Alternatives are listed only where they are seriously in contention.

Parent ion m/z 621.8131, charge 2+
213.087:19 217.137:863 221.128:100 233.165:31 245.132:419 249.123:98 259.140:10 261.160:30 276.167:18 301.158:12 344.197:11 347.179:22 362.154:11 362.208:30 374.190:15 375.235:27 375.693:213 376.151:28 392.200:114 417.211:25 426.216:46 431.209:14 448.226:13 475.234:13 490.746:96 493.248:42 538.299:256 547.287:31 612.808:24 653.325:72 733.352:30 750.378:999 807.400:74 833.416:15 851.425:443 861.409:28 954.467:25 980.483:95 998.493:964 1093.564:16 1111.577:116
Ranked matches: {"MLFTPDYVTR": "near certain"}
Modified residues: none; Chemical formula: C57H87N13O16S; Intensity explained: 96%; Bond coverage: 8 of 9; Source protein: Putative lipid-binding protein (CTHT_0056130, G0SC68); Protein's organism: Chaetomium thermophilum
Peak annotations: int(PD) 213.087, a2 217.137, int(FT-CO) 221.128, int(LF-CO) 233.165, b2 245.132, int(FT) 249.123, y2-NH3 259.140, int(LF) 261.160, y2 276.167, int(LFT-H2O) 344.197, int(LFT) 362.208, b3-H2O 374.190, y3 375.235, y6(2+) 375.693, int(PDY) 376.151, b3 392.200, y7-H2O(2+) 417.211, y7(2+) 426.216, b4-H2O 475.234, y8-H2O(2+) 490.746, b4 493.248, y4 538.299, y9-H2O(2+) 547.287, parent-H2O(2+) 612.808, y5 653.325, y6-NH3 733.352, y6 750.378, y7-H2O 833.416, y7 851.425, y8-H2O 980.483, y8 998.493, y9-H2O 1093.564, y9 1111.577

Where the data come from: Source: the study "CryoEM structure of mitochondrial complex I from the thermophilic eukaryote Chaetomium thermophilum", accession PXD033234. The material is from Thermochaetoides thermophila. The enzyme used for digestion was trypsin. Spectra were acquired by HCD fragmentation; the instrument was Orbitrap Fusion Lumos.